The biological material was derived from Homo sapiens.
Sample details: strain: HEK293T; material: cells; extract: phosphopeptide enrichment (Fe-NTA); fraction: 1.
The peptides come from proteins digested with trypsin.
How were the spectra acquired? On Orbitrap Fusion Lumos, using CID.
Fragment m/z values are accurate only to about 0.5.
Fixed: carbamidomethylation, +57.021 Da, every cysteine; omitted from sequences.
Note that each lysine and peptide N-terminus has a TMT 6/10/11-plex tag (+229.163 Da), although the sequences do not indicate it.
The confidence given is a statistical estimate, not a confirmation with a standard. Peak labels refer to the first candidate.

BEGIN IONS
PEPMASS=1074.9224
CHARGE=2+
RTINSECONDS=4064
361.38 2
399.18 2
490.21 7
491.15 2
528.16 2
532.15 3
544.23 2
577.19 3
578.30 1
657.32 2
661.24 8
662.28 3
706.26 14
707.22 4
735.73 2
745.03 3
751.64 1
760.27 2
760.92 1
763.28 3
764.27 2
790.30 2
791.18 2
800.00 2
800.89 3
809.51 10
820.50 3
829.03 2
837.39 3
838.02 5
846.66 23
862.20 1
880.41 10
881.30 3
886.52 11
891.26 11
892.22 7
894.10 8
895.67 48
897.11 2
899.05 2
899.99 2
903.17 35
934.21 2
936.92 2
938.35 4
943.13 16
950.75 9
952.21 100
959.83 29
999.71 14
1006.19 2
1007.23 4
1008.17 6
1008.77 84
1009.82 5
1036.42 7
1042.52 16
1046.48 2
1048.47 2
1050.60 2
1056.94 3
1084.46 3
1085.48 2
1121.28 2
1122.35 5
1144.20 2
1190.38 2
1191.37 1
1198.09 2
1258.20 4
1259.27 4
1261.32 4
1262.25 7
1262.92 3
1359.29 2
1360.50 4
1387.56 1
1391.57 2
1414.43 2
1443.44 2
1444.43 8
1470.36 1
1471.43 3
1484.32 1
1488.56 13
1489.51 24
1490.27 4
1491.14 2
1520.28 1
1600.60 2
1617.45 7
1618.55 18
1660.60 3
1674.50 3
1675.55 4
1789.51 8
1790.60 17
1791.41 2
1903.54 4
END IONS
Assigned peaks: 532.15 is y5; 661.24 is y6; 790.30 is y7; 1443.44 is y14; 490.21 is b2; 577.19 is b3; 706.26 is b4; 763.28 is b5; 891.26 is b7; 1121.28 is b9; 1488.56 is b12; 1617.45 is b13; 1674.50 is b14; 1789.51 is b15; 1190.38 is b10-H3PO4; 1261.32 is b11-H3PO4; 1471.43 is b12-NH3; 491.15 is b2 isotope; 578.30 is b3 isotope; 662.28 is y6 isotope; 707.22 is b4 isotope; 892.22 is b7 isotope; 1191.37 is b10-H3PO4 isotope
Matches:
  MESEGGADDS[Phospho]AEEGDLLD: good, 90%
Mods: phosphorylation on S10
Formula: C79[13C]4H131N19[15N]O42PS
Theoretical neutral mass: 2147.8293 Da
Cleavages seen: 11 of 17
Organism: Homo sapiens
Peptide ends: one end was not made by the enzyme
Residues the ladder does not order: M1-E2, G6-A7, S10-A11, L16-D18